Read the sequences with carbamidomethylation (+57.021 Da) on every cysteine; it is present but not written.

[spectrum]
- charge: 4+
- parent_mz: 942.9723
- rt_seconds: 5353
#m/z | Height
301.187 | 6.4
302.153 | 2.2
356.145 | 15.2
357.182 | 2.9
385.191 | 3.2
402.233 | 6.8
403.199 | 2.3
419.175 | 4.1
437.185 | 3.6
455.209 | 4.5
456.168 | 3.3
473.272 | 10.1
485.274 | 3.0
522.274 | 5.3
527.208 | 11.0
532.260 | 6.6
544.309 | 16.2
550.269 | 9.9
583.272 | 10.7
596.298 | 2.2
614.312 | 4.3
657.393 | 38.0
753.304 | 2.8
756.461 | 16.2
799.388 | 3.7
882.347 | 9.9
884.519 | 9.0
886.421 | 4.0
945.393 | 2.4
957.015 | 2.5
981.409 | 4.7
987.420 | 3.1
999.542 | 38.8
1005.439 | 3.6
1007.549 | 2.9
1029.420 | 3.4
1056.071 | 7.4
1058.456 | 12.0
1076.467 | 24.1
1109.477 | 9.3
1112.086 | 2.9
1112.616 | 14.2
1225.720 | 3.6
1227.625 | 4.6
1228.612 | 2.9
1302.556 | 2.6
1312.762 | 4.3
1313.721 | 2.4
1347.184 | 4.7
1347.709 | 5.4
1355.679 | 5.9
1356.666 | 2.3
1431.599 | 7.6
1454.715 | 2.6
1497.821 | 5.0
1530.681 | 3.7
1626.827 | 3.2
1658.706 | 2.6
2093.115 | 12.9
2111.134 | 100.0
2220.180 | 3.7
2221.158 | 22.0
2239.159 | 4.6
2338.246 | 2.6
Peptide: MGITFPDDQAPEEVQPTSAKEGQSLIDQVIAATGPK
P(correct): 99%
Molecular formula: C163H262N42O58S
Calculated monoisotopic mass: 3767.8564 Da
Bond coverage: 23 of 35
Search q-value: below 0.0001
Annotated peaks: y_3 301.187, y_4 402.233, y_5 473.272, y_6 544.309, y_7 657.393, y_8 756.461, y_9 884.519, y_10 999.542, y_11 1112.616, y_12 1225.720, y_13 1312.762, y_15 1497.821, y_19^2 957.015, y_20^2 1007.549, y_21 2111.134, y_21^2 1056.071, y_22 2239.159, y_23 2338.246, y_26^2 1347.184, b_3 302.153, b_4 403.199, b_5 550.269, b_9 1005.439, b_10 1076.467, b_12 1302.556, b_13 1431.599, b_14 1530.681, b_15 1658.706, y_21-H2O 2093.115, y_22-H2O 2221.158, b_4-H2O 385.191, b_5-H2O 532.260, b_9-H2O 987.420, b_10-H2O 1058.456, a_5 522.274, int. PEE 356.145, int. PDDQ 456.168, int. PTSAK 485.274, int. PDDQA 527.208, int. PEEVQ 583.272, int. PTSAKE 614.312

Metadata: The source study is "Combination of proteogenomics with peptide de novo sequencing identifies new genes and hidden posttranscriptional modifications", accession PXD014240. Sampled organism(s): Sordaria macrospora. The sample: strain: R19027 (wild type); genotype: wild type; genome: PRJNA391581; material: mycelium; time: 7 days; medium: BMM liquid medium; method: trypsin digestion, pH 8. Enzymatic digestion was performed using trypsin.